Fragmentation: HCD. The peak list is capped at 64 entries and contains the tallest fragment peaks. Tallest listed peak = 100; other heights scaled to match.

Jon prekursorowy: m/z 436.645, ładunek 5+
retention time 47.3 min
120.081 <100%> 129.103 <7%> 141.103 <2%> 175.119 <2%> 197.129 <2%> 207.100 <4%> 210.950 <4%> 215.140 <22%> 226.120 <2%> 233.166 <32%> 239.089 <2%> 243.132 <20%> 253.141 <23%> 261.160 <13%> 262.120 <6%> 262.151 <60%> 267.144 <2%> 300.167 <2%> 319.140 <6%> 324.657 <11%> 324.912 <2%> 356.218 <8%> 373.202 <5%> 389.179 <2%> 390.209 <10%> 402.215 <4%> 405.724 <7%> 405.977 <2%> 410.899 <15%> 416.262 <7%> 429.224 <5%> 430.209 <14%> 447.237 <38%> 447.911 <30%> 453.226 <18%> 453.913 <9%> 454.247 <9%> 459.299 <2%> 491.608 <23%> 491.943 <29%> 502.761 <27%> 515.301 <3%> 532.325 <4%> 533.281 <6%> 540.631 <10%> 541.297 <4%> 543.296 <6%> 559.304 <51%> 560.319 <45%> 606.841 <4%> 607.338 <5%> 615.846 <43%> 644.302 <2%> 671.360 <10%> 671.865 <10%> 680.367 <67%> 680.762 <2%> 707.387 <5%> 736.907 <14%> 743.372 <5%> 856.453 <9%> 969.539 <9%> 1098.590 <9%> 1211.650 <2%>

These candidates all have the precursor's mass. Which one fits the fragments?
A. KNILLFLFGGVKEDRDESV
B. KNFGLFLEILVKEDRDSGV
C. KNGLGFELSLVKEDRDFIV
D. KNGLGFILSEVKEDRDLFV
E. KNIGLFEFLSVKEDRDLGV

The answer is B, KNFGLFLEILVKEDRDSGV. Compare the matched b and y ions: 0 for A, 17 for B, 1 for C, 1 for D and 4 for E.

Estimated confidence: secure, 99%
Annotation:
120.081	imm(F)
226.120	b2-NH3
233.166	internal LF-CO
261.160	internal LF
262.120	internal NF
267.144	y5^2
324.657	y6^2
373.202	y10^3
389.179	y7^2
390.209	b3
410.899	y11^3
429.224	b4-H2O
430.209	b4-NH3
447.237	b4
453.226	y8^2
453.913	y12^3
454.247	y12^3 13C
491.608	y13^3
491.943	y13^3 13C
502.761	y9^2
532.325	a5
533.281	y5
540.631	y14^3
543.296	b5-NH3
559.304	y10^2
560.319	b5
606.841	y11-H2O^2
607.338	y11-NH3^2
615.846	y11^2
671.360	y12-H2O^2
671.865	y12-NH3^2
680.367	y12^2
707.387	b6
736.907	y13^2